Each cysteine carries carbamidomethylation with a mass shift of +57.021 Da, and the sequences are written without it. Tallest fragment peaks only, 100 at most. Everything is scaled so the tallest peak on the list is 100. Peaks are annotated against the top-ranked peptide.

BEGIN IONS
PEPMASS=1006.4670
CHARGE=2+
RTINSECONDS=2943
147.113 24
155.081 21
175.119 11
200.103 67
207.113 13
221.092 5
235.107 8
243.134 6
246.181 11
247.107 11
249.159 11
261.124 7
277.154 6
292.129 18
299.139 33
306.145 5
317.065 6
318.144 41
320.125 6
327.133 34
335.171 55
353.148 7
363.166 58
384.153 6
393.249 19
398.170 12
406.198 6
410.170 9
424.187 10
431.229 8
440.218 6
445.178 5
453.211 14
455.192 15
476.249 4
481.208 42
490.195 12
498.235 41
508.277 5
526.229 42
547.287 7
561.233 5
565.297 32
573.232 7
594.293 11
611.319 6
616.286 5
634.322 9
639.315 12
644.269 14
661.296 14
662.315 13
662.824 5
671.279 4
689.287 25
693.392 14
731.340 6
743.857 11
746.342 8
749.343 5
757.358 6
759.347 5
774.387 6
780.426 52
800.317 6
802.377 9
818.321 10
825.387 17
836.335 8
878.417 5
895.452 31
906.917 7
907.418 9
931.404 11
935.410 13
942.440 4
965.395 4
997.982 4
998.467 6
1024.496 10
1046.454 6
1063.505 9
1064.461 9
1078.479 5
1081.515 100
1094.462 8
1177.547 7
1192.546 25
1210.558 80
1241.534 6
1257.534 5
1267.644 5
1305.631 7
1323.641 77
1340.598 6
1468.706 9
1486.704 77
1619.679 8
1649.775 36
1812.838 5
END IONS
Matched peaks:
m/z 147.113: y1
m/z 200.103: b3
m/z 207.113: internal AY-CO
m/z 235.107: internal AY
m/z 243.134: internal LE
m/z 246.181: y2
m/z 249.159: internal YL-CO
m/z 277.154: internal YL
m/z 299.139: internal YY-CO
m/z 306.145: internal AAY
m/z 320.125: internal GDF
m/z 327.133: internal YY
m/z 335.171: a4
m/z 363.166: b4
m/z 393.249: y3
m/z 398.170: internal AYY
m/z 406.198: internal YLE
m/z 440.218: internal YYL
m/z 490.195: internal YYY
m/z 498.235: a5
m/z 508.277: y4
m/z 526.229: b5
m/z 547.287: y5-H2O
m/z 561.233: internal AYYY
m/z 565.297: y5
m/z 661.296: a6
m/z 671.279: b6-H2O
m/z 689.287: b6
m/z 693.392: y6
m/z 743.857: y13²⁺
m/z 780.426: y7
m/z 802.377: b7
m/z 825.387: y14²⁺
m/z 878.417: y8-NH3
m/z 895.452: y8
m/z 906.917: y15²⁺
m/z 907.418: y15²⁺ 13C
m/z 942.440: y16²⁺
m/z 1024.496: y9
m/z 1063.505: y10-H2O
m/z 1081.515: y10
m/z 1192.546: y11-H2O
m/z 1210.558: y11
m/z 1305.631: y12-H2O
m/z 1323.641: y12
m/z 1468.706: y13-H2O
m/z 1486.704: y13
m/z 1619.679: b15
m/z 1649.775: y14
m/z 1812.838: y15
Suggested sequence: GAAYYYLEGEDSKGDFVK
Probability correct: 0.99
Also possible: none
Calculated mass: 2010.9211 Da
Bonds covered: 16 of 17
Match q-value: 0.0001
Observed mass: 2010.919 Da
Order not fixed by the main ion series: G1-A2

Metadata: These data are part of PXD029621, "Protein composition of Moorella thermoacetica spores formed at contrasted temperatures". Sample organism: Moorella thermoacetica ATCC 39073. Experimental condition: strain: ATCC 39073; material: spores; treatment: sporulation at 55 °C; medium: meat liver agar; extract: total spore protein extract. Cleaved with trypsin. Data were collected with HCD fragmentation on Exactive Plus.